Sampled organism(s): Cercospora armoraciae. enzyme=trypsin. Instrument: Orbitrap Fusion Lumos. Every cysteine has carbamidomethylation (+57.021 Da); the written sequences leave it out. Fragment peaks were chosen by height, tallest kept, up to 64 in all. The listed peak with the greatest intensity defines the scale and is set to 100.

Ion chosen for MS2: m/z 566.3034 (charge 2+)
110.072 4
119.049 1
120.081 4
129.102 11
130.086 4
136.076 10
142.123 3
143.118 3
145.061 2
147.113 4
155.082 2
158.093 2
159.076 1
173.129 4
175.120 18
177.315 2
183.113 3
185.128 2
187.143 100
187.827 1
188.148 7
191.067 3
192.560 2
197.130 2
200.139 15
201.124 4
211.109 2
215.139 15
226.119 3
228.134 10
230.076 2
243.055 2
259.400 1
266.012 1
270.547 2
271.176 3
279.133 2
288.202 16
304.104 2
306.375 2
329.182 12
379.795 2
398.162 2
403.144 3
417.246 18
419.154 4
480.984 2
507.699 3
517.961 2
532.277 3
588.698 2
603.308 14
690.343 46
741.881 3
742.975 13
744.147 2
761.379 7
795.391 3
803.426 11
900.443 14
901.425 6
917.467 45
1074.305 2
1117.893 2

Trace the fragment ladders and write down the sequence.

The neutral mass of the precursor (m/z 566.3034, 2+) is 1130.592 Da.

With water plus a proton (19.018) as the starting point, the y ladder from the C-terminus reads:
y1 175.120: +156.102 = R
y2 288.202: +113.082 = L/I
y3 417.246: +129.044 = E
y4 532.277: +115.031 = D
y5 603.308: +71.031 = A
y6 690.343: +87.035 = S
y7 803.426: +113.083 = L/I
y8 917.467: +114.041 = N
Subtracting the last y ion from MH+: 214.13 = perhaps L/I + T (order unknown)

Reading from the N-terminal end, the b series starts at a proton (1.007):
b2 215.139: +214.132 = perhaps L/I + T (order unknown)
b3 329.182: +114.043 = N

What the steps support is <gap 214.132>NLSADELR; they leave the rest open. Read L as L or I.

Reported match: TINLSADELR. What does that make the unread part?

214.132 Da is TI, whose residues add up to 214.132.
Whole peptide: calculated 1130.593 Da, measured 1130.592.

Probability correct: 0.99
Marked peaks:
- a2, 187.143
- y6, 690.343
- y8, 917.467
- y3, 417.246
- y1, 175.120
- y2, 288.202
- internal IN-28, 200.139
- b2, 215.139
- y5, 603.308
- y8-17, 900.443
- b3, 329.182
- y7, 803.426
- internal IN, 228.134
- a2 M+1, 188.148
- internal LS-28, 173.129
- internal LS, 201.124
- internal SADE, 403.144
- y2-17, 271.176
- internal LS-18, 183.113
- y4, 532.277
- y1-17, 158.093
- b2-18, 197.130
- internal SA, 159.076